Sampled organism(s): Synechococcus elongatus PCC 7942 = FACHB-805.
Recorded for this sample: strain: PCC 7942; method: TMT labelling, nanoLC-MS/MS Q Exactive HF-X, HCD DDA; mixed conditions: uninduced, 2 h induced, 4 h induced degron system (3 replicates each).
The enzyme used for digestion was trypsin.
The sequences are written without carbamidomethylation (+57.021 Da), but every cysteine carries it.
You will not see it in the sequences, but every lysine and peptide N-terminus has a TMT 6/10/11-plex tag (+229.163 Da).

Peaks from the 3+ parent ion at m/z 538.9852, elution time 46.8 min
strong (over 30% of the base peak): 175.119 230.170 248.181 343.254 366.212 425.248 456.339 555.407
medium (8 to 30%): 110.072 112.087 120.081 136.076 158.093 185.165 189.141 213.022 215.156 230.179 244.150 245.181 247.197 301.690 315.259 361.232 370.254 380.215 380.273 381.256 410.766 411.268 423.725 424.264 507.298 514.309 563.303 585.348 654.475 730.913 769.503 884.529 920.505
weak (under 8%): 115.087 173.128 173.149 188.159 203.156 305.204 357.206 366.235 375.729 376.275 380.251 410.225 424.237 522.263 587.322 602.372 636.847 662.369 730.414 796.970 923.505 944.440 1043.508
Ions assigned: y1 = 175.119, y5 = 602.372, y5^2 = 301.690, y6^2 = 366.212, y7^2 = 423.725, y11^2 = 636.847, b1 = 343.254, b2 = 456.339, b3 = 555.407, b4 = 654.475, b5 = 769.503, b6 = 884.529, y1-NH3 = 158.093, y4-NH3 = 514.309, y5-NH3 = 585.348, y6-H2O^2 = 357.206, y8-NH3 = 944.440, y9-NH3 = 1043.508, y9-NH3^2 = 522.263, a1 = 315.259, immonium R-NH3 = 112.087, whole tag = 230.170
Candidates:
  ILVVDDEASIRR [firm]
Calculated monoisotopic mass: 1613.9304 Da; Error: +2.1 ppm; Intensity explained: 49%; Backbone bonds with an ion: 8 of 11; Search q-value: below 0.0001; Neutral mass: 1613.934 Da; Residues the ladder does not order: A8-R11